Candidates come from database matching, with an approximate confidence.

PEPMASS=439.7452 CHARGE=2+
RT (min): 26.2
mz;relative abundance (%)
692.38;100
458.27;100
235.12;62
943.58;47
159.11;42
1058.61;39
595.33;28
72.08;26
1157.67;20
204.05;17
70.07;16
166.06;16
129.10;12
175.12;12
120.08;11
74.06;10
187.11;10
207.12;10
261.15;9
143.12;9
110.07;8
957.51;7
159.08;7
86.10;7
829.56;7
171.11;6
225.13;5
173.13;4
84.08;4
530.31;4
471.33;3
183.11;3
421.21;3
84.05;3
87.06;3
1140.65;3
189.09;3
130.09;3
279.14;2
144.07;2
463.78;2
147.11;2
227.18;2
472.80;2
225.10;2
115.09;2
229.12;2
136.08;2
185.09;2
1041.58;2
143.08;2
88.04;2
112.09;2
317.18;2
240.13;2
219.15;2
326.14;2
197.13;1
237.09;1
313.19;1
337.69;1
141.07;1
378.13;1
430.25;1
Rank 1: SVPHPVSR - 90%
Elemental formula: C38H63N13O11
Calculated monoisotopic mass: 877.4770 Da
Error: -1.3 ppm
Explained intensity: 58%
Bonds covered: 4 of 7
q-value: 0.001
Source protein: Aurora kinase A (AURKA, O14965)
Protein positions: 83-90
Organism: Homo sapiens
Labelled peaks:
- P immonium, 70.07
- V immonium, 72.08
- H immonium, 110.07
- R-NH3 immonium, 112.09
- a2, 159.11
- y1, 175.12
- b2, 187.11
- internal-VP, 197.13
- internal-PH-CO, 207.12
- internal-PH, 235.12
- y6-H2O^2+, 337.69
- y4, 458.27
- y5, 595.33
- y6, 692.38

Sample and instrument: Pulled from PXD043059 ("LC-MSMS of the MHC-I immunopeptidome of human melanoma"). The sample was prepared from Homo sapiens. Recorded for this sample: extract: MHC class I immunoprecipitated peptides. The spectra come from peptides that were not subjected to protease digestion. Measured on orbitrap.